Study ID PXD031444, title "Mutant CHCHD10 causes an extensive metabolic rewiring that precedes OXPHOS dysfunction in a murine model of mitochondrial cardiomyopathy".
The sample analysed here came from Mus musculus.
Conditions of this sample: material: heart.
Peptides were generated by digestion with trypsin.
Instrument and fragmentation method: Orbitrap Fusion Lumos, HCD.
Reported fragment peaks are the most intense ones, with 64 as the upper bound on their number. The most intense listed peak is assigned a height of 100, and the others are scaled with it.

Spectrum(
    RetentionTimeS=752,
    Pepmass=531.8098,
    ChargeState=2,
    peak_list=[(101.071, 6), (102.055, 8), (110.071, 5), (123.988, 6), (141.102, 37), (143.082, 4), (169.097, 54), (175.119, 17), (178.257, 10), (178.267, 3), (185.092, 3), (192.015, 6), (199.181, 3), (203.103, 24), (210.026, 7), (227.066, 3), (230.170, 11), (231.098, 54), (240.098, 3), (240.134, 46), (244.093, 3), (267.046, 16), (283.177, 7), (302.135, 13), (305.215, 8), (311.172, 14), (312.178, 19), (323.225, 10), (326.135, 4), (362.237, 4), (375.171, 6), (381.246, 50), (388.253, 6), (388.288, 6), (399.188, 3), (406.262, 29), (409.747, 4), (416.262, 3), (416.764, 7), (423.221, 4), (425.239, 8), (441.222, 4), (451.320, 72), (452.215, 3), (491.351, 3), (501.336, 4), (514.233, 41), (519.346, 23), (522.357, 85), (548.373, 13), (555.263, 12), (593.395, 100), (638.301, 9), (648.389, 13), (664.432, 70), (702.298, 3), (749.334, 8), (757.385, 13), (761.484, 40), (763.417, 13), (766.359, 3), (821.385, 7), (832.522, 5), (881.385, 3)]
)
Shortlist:
1. TEAPAAAK(tmtpro), 0.99
PTMs: a TMTpro tag on K8
Chemical formula: C40[13C]7H80N10[15N]2O15
Monoisotopic mass: 1061.6042 Da
Error: +0.8 ppm
Matched intensity: 64%
Backbone bonds with an ion: 6 of 7
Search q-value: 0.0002
Annotated peaks: 451.320 y(1) | 522.357 y(2) | 593.395 y(3) | 664.432 y(4) | 761.484 y(5) | 381.246 y(5)++ | 832.522 y(6) | 416.764 y(6)++ | 231.098 b(2) | 302.135 b(3) | 399.188 b(4) | 452.215 b(5)-H2O | 203.103 a(2) | 141.102 internal AP-CO | 143.082 internal AA | 169.097 internal AP | 240.134 internal APA | 311.172 internal APAA | 102.055 imm. E | 305.215 cleaved tag